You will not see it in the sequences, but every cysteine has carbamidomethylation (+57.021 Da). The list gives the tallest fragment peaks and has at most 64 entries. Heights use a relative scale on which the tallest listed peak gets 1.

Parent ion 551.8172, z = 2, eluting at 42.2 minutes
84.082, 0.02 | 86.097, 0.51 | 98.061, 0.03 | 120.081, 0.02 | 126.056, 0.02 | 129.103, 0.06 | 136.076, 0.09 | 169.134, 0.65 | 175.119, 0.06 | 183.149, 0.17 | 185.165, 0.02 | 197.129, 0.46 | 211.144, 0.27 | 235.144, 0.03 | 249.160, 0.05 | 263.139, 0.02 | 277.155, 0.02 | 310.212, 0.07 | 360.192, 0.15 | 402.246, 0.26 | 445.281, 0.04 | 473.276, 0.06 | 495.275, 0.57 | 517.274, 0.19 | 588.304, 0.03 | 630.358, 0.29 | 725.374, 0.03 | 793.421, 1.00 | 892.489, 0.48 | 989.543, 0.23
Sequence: IPVYLDGGIR (0.99)
PTMs: none
Formula: C51H83N13O14
Calculated monoisotopic mass: 1101.6182 Da
Mass error: +1.5 ppm
Matched intensity: 97%
Bond coverage: 7 of 9
Source protein: Uncharacterized protein (GPY51_18325, A0A6L9JPH8)
Location: 319-328
Protein's organism: Photorhabdus laumondii
Precursor neutral mass: 1101.620 Da
Residues whose order the peaks leave open: G7-I9
Marked peaks:
84.082, 0.02 <none> | 86.097, 0.51 <imm. L/I> | 98.061, 0.03 <none> | 120.081, 0.02 <none> | 126.056, 0.02 <none> | 129.103, 0.06 <none> | 136.076, 0.09 <imm. Y> | 169.134, 0.65 <internal PV-28> | 175.119, 0.06 <y1> | 183.149, 0.17 <a2> | 185.165, 0.02 <none> | 197.129, 0.46 <internal PV> | 211.144, 0.27 <b2> | 235.144, 0.03 <internal VY-28> | 249.160, 0.05 <internal YL-28> | 263.139, 0.02 <internal VY> | 277.155, 0.02 <internal YL> | 310.212, 0.07 <b3> | 360.192, 0.15 <internal PVY> | 402.246, 0.26 <y4> | 445.281, 0.04 <a4> | 473.276, 0.06 <b4> | 495.275, 0.57 <y9^2> | 517.274, 0.19 <y5> | 588.304, 0.03 <internal PVYLD> | 630.358, 0.29 <y6> | 725.374, 0.03 <none> | 793.421, 1.00 <y7> | 892.489, 0.48 <y8> | 989.543, 0.23 <y9>

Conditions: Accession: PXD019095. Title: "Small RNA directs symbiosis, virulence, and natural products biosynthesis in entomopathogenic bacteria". Species: Photorhabdus laumondii. Peptides were generated by digestion with trypsin. The mass spectrometer was Q Exactive.